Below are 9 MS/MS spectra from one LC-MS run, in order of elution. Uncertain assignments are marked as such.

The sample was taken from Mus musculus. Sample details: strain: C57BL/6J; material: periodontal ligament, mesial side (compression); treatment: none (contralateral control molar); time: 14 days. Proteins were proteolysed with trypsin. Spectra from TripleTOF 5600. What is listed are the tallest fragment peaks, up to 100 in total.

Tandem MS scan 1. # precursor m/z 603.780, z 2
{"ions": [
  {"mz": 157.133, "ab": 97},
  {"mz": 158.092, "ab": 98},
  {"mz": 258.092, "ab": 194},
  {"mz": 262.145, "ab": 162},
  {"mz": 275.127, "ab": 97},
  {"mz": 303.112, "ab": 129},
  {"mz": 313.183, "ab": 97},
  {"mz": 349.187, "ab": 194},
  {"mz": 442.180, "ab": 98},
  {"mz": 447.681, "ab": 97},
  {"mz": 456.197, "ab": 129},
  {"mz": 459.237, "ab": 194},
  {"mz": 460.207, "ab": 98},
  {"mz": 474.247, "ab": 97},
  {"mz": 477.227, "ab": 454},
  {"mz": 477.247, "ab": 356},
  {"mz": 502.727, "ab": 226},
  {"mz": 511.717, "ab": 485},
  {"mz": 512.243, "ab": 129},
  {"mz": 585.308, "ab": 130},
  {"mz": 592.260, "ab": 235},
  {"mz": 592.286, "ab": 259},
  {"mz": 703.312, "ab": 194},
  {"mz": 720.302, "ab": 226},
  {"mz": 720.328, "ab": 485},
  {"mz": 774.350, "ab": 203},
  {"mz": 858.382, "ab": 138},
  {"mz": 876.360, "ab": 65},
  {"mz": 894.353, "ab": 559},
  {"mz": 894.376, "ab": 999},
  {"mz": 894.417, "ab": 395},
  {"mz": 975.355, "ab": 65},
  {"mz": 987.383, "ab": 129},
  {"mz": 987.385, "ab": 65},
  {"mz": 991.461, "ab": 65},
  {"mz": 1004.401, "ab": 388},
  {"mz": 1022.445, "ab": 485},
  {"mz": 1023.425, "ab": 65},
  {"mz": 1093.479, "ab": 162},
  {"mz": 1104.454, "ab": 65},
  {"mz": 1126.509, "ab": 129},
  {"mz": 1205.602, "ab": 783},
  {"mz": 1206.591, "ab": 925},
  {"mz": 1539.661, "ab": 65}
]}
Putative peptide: LAQC[+71.0371]QDQSSR - high
Source protein: Olfactomedin-like protein 3 (Olfml3, Q8BK62); Position in protein: 41-50
Annotated peaks: y7 894.38 | y8^2 511.72 | y6 720.33 | y8 1022.45 | y8-18 1004.40 | y4 477.25 | y5 592.26 | y3 349.19 | y4-18 459.24 | y6-17 703.31 | y9 1093.48 | b7 858.38 | internal-QC[+71.0371] 303.11 | y1-17 158.09 | y4-17 460.21 | a2 157.13 | b3 313.18 | y7^2 447.68 | y7-18 876.36

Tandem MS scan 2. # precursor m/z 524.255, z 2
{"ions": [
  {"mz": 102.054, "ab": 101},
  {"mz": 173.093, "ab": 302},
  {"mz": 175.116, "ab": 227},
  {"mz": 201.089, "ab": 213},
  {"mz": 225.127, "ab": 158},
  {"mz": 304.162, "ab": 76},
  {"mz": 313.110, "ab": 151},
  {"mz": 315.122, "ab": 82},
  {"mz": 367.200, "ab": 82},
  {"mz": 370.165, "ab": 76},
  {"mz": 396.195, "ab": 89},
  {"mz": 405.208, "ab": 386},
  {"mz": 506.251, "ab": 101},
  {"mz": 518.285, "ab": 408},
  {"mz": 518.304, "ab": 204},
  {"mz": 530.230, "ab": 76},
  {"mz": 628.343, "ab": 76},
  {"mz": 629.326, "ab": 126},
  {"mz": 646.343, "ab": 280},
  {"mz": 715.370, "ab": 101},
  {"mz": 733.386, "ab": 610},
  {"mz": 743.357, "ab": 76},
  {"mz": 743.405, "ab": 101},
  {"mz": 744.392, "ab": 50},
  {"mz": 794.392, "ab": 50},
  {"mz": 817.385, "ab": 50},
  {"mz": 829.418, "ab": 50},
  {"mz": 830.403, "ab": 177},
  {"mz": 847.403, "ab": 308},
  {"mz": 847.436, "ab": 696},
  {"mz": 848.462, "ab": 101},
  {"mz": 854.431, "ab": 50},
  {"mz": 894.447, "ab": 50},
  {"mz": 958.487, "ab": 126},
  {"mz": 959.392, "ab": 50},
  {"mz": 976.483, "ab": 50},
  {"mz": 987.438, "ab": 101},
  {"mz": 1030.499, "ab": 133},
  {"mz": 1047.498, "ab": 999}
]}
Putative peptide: AENSQLTER - very high
Theoretical neutral mass: 1046.4993 Da; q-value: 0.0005; Stretches of unproven order: none
Annotated peaks: y7 847.44 | y6 733.39 | y4 518.29 | y3 405.21 | a2 173.09 | y5 646.34 | y1 175.12 | b2 201.09 | y7-17 830.40 | y5-17 629.33 | y6-18 715.37 | y6^2 367.20 | y2 304.16 | b5 530.23 | y5-18 628.34 | y7-18 829.42 | y8 976.48

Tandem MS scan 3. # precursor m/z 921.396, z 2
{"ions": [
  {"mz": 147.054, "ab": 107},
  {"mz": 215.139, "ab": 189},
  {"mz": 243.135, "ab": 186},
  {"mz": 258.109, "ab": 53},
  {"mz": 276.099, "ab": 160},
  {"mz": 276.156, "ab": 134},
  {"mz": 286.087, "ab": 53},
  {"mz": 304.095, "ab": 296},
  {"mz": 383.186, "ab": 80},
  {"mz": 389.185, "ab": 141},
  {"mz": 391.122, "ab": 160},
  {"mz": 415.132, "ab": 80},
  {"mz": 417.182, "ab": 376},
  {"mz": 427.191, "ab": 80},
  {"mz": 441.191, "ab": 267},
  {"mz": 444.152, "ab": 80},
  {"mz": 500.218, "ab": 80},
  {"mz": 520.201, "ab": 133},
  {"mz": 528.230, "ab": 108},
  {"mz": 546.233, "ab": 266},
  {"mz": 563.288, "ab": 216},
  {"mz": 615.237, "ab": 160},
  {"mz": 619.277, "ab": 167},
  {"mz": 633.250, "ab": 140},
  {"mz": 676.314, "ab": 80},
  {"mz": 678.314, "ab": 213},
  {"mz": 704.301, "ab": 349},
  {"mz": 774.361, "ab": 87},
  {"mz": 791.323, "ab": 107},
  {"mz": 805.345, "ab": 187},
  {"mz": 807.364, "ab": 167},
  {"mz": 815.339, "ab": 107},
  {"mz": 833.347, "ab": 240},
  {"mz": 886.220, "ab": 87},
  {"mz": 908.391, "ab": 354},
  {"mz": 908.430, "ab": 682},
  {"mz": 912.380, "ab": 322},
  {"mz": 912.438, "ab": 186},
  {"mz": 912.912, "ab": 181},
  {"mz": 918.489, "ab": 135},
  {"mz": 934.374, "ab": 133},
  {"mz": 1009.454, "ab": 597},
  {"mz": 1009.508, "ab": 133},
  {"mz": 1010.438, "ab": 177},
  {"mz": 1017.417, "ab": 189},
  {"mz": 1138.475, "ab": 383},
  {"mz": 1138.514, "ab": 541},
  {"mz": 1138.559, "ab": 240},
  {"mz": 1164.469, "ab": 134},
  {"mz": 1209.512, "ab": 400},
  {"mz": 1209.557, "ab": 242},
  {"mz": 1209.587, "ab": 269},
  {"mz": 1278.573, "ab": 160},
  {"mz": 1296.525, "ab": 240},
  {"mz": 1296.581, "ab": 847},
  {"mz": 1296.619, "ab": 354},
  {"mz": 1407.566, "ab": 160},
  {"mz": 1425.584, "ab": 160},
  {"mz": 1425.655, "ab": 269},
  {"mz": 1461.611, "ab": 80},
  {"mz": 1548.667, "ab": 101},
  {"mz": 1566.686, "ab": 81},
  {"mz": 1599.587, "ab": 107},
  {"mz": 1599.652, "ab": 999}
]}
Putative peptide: IEC[+71.0371]ESAETTEDC[+71.0371]IEK - high
Annotated peaks: y13 1599.65 | y11 1296.58 | y8 1009.45 | y10 1209.51 | y9 1138.48 | b3 417.18 | y7 908.39 | b6 704.30 | precursor-18^2 912.38 | internal-EC[+71.0371] 304.10 | b4 546.23 | b7 833.35 | y4 563.29 | y5 678.31 | a2 215.14 | b9-18 1017.42 | a7 805.35 | b2 243.14 | y6 807.36 | y11-18 1278.57 | b5-18 615.24 | y12 1425.58 | a3 389.19 | b5 633.25 | b10 1164.47 | y2 276.16 | b8 934.37 | b7-18 815.34 | y13-18^2 791.32 | internal-EC[+71.0371]-18 286.09

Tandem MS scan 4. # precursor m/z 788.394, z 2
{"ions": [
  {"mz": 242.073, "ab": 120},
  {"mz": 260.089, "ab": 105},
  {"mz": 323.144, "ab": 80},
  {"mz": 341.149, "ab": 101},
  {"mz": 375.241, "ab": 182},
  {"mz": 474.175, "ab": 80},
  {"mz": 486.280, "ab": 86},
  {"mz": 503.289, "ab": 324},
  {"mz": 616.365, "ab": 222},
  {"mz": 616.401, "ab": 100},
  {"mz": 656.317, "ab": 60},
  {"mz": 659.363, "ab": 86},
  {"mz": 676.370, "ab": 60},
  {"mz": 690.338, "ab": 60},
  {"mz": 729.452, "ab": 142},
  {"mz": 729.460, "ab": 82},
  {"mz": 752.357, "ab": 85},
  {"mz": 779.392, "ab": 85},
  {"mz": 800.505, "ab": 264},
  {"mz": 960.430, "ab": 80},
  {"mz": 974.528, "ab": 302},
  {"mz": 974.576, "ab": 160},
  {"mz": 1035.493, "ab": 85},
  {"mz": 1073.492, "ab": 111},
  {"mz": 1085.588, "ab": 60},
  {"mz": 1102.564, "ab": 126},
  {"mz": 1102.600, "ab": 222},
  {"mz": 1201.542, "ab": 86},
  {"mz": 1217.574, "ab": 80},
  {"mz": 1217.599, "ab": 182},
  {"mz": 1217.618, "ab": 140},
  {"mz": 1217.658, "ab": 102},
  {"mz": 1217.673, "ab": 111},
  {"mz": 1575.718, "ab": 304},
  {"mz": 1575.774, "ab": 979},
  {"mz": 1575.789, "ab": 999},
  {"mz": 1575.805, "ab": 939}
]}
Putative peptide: GDSVDQC[+71.0371]ALIQSIR - high
Source protein: Collagen alpha-3(VI) chain (Col6a3, E9PWQ3); Position in protein: 2368-2381
Annotated peaks: precursor 1575.77 | y4 503.29 | y8 974.53 | y7 800.51 | y5 616.37 | y9 1102.60 | y3 375.24 | y10 1217.62 | b3-18 242.07 | b10 1073.49 | b3 260.09 | b4-18 341.15 | b11 1201.54 | precursor-18^2 779.39 | y6 729.46 | b5 474.18 | y9-17 1085.59

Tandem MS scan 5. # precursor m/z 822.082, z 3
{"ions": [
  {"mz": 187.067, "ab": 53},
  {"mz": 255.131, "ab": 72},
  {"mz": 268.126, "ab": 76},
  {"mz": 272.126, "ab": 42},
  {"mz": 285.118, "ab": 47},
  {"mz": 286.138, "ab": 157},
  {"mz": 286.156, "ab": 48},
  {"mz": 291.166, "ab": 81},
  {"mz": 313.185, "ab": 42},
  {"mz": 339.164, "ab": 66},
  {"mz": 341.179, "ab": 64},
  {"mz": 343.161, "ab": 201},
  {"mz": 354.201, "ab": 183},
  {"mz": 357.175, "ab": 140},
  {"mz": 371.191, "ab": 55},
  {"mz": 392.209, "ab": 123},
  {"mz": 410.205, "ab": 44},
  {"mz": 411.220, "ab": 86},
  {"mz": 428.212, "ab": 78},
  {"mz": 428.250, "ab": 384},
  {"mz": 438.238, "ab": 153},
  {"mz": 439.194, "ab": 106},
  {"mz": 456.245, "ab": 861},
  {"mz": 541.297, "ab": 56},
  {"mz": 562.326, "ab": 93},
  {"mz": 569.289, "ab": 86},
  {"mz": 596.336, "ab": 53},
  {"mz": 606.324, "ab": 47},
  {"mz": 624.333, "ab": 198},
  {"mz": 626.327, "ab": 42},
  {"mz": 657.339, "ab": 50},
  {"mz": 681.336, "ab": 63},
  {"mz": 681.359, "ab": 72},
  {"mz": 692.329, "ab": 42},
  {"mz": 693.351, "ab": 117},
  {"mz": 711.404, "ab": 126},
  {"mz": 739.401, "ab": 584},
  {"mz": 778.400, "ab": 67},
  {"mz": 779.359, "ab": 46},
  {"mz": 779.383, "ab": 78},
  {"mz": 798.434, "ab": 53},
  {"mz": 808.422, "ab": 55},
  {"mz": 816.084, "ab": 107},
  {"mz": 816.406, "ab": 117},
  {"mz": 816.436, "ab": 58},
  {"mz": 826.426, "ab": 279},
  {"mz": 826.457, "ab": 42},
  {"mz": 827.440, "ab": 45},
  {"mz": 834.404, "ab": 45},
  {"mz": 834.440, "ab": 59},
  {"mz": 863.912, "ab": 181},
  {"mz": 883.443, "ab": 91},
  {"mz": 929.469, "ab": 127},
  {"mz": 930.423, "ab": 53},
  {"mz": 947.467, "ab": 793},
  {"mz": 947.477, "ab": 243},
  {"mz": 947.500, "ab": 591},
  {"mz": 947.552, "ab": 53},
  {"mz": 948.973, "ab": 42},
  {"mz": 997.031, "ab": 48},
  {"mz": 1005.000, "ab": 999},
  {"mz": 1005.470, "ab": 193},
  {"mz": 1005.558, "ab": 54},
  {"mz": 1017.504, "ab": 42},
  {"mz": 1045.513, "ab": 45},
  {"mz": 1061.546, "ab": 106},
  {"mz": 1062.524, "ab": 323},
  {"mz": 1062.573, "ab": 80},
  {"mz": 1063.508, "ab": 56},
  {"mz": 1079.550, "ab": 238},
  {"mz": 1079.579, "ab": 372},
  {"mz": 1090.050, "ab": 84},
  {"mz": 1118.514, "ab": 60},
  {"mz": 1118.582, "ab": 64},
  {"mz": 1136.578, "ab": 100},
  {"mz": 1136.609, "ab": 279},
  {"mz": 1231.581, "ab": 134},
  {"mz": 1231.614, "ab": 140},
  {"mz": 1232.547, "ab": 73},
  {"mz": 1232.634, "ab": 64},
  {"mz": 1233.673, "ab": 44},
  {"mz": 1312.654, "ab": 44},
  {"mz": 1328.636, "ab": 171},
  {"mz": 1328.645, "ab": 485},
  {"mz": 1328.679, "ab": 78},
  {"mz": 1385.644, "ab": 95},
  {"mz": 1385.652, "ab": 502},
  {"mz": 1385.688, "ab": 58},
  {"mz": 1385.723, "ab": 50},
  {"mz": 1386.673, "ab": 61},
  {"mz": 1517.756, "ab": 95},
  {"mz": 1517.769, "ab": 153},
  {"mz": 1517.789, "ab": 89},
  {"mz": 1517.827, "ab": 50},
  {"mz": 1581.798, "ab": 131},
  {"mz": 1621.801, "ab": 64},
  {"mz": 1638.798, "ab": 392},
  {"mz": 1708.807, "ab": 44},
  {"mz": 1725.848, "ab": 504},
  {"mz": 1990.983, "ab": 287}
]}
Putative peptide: no confident match

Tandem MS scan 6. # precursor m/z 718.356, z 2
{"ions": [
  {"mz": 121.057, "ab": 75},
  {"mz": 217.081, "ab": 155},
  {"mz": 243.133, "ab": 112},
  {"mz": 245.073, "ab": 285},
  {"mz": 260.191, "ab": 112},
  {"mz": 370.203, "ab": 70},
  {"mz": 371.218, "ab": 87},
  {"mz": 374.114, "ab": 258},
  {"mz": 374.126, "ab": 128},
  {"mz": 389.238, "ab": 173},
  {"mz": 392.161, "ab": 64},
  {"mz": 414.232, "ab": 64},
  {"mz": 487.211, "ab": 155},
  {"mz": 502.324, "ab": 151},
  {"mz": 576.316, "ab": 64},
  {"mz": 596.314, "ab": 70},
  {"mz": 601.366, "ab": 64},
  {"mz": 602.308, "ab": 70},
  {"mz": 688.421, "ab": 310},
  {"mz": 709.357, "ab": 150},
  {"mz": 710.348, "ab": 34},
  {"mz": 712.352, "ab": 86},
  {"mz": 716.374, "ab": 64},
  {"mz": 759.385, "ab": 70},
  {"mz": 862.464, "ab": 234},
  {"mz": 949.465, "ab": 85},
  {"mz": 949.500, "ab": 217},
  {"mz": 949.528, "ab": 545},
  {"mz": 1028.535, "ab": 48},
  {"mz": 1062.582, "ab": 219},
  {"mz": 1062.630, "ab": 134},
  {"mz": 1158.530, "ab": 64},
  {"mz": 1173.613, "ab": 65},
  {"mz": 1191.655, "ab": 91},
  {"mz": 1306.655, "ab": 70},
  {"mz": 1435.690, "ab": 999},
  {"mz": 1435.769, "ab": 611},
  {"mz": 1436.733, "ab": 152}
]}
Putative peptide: DEELSC[+71.0371]SVLELK - high
Annotated peaks: precursor 1435.69 | y6 688.42 | b2 245.07 | b3 374.11 | y7 862.46 | y9 1062.58 | y8 949.50 | y3 389.24 | b4 487.21 | a2 217.08 | y4 502.32 | precursor-18^2 709.36 | y10^2 596.31 | y10-18 1173.61

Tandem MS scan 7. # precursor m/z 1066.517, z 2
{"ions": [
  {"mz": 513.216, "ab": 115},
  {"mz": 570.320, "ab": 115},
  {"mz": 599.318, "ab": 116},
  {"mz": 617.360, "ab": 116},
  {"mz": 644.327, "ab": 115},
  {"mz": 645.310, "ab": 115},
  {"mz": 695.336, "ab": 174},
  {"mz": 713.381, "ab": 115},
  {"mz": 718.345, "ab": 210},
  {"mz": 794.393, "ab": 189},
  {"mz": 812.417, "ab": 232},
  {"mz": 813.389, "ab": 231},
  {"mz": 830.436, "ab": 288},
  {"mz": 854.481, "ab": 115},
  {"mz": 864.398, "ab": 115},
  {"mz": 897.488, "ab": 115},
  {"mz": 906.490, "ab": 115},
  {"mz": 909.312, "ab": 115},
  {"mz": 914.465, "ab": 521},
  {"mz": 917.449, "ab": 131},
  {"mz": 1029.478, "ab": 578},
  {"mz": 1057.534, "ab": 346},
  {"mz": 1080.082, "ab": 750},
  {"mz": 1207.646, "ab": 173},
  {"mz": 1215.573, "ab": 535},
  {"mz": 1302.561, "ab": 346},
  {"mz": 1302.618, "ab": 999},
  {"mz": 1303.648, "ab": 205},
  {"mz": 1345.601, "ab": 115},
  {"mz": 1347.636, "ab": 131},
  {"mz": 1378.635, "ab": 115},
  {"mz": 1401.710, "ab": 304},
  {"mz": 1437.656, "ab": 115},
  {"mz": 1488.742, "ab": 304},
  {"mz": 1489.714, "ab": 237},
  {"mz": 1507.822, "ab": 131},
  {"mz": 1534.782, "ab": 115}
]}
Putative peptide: VTENSLSVSWDPVEADIDR - high
Theoretical neutral mass: 2131.0069 Da; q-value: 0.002; Source protein: Tenascin-N (Tnn, Q80Z71); Position in protein: 542-560; Stretches of unproven order: V1-L6, S7-V8, P12-V13, E14-R19
Annotated peaks: y11 1302.62 | y9 1029.48 | y10 1215.57 | y8 914.47 | precursor-18^2 1057.53 | b8 830.44 | b8-18 812.42 | b8-17 813.39 | y6 718.35 | b9 917.45 | b6 644.33

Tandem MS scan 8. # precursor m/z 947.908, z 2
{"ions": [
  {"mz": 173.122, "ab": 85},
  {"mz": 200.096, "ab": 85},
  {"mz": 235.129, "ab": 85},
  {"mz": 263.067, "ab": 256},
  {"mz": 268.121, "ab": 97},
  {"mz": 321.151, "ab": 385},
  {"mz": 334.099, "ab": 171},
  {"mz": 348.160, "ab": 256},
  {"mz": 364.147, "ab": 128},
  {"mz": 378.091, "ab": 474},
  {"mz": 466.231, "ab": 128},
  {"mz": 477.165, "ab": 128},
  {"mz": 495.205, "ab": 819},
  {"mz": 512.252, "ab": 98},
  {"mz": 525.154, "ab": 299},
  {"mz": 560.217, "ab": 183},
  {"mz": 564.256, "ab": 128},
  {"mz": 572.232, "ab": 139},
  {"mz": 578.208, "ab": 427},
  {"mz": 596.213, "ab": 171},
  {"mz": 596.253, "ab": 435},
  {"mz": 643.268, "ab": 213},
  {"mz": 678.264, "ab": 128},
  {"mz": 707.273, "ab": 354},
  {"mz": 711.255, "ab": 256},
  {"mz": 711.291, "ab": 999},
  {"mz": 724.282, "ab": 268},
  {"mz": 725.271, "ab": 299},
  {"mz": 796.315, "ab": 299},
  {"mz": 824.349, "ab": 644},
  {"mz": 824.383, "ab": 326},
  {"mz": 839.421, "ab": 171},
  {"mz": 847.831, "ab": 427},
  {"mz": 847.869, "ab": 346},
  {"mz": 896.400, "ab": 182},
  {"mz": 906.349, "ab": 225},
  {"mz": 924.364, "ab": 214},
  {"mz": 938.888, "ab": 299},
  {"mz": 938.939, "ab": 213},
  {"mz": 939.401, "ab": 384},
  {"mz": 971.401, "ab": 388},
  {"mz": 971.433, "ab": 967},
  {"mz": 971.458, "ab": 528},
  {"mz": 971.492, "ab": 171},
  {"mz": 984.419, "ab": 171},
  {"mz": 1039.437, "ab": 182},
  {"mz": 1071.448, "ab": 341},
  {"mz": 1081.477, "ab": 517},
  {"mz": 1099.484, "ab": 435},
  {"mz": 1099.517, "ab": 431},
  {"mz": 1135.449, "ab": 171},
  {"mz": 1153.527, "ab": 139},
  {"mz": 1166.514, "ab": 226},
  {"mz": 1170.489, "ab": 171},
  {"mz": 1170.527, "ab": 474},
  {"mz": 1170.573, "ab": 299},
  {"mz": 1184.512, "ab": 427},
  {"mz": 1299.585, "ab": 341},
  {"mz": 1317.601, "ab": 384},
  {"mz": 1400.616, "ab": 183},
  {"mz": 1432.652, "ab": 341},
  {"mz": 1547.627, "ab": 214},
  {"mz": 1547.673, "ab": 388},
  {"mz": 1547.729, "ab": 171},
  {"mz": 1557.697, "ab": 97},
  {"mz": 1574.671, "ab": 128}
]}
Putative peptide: TVM[+15.9949]DDFAQFLDTC[+71.0371]C[+71.0371]K - high
Source protein: Albumin (Alb, P07724); Position in protein: 570-584
Annotated peaks: y5 711.29 | y7 971.43 | y3 495.21 | y6 824.35 | y8-18 1081.48 | y9 1170.53 | y4 596.25 | y8 1099.48 | b5 578.21 | y13^2 847.83 | b10 1184.51 | y12 1547.67 | precursor-17^2 939.40 | y10 1317.60 | b6-18 707.27 | b9 1071.45 | y10-18 1299.59 | y11 1432.65 | b7 796.32 | precursor-18^2 938.89 | b6 725.27 | b3 348.16 | b10-18 1166.51 | b8-18 906.35 | b8 924.36 | b12 1400.62 | internal-VM[+15.9949]DD 477.17 | b13 1574.67

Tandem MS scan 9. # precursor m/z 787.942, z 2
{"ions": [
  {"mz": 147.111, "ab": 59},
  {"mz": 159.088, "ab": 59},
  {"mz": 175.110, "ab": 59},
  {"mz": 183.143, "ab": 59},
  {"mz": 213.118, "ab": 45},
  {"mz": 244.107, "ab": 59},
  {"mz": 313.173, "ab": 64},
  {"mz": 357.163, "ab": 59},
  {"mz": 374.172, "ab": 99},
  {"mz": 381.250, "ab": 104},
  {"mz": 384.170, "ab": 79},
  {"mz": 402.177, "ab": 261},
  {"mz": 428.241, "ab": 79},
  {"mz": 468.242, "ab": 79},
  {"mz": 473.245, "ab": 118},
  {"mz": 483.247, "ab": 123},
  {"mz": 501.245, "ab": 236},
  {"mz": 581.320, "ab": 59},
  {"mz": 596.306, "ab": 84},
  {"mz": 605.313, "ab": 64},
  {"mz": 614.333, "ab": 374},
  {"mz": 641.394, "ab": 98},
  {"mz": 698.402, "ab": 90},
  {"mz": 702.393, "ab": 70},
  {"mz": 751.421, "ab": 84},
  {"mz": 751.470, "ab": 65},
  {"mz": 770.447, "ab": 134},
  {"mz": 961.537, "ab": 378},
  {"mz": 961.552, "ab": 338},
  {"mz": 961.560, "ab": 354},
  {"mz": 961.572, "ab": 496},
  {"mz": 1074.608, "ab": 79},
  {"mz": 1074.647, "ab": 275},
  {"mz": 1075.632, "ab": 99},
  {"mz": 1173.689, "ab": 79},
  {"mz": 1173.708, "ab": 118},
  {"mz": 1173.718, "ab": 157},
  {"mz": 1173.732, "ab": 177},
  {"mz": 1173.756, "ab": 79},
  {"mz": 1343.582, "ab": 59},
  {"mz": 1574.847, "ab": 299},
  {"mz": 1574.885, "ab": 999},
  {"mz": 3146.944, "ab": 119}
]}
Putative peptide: SAGWVIPIGLLFC[+71.0371]K - high
Annotated peaks: precursor 1574.89 | b6 614.33 | y8 961.55 | y9 1074.65 | b4 402.18 | b5 501.25 | y10 1173.71 | internal-IPIG 381.25 | y6 751.42 | b4-18 384.17 | y4 581.32 | y1 147.11